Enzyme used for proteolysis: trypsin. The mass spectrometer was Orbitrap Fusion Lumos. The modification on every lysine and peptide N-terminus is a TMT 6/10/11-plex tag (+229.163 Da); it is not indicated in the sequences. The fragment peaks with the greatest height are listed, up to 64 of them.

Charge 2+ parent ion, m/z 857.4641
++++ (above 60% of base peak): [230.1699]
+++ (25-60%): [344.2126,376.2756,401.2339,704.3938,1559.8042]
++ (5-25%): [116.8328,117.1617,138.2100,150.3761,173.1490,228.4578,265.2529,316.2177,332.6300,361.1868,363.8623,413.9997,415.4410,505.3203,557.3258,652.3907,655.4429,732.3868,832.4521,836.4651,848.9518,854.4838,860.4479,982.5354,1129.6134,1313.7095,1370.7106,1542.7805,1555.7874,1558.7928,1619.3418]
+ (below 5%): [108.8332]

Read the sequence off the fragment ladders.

Converting the precursor at m/z 857.4641 (2+) to neutral mass gives 1712.914 Da.

y ions in order from the C-terminus, measured from water plus a proton (19.018):
y1 376.2756: +357.2578 = K(+229.16)
y2 505.3203: +129.0447 = E
y3 652.3907: +147.0704 = F
y5 854.4838: +202.0931 = a gap consistent with A + M, or C + V, or T + T
y6 982.5354: +128.0516 = Q
y7 1129.6134: +147.0780 = F
y9 1313.7095: +184.0961 = a gap consistent with P + S
From the last y ion to the intact peptide (MH+): 400.21 = a gap consistent with G + N, after taking off the terminal +229.16

b series, read from the N-terminus, starting from a proton (1.007):
b1 344.2126: +343.2053 = N with the terminal +229.16
b2 401.2339: +57.0213 = G
b 732.3868: +331.1529 = a gap, not read here
b 860.4479: +128.0611 = Q

Together the steps give NG[gap 184.0961]FQ[gap 202.0931]FEK, with each open stretch written as its mass.

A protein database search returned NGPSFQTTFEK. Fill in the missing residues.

- PS: calculated 184.085, observed 184.0961
- TT: calculated 202.095, observed 202.0931
Whole peptide: calculated 1712.914 Da, measured 1712.914.

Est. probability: 0.99
Peak annotations:
ion	m/z
y1+	376.28
y2+	505.32
y3+	652.39
y5+	854.48
y6+	982.54
y7+	1129.61
y9+	1313.71
y10+	1370.71
b1+	344.21
b2+	401.23
b5+	732.39
b6+	860.45
y5-H2O+	836.47
a1+	316.22
a5+	704.39
a6+	832.45
precursor-NH3++	848.95
intact tag	230.17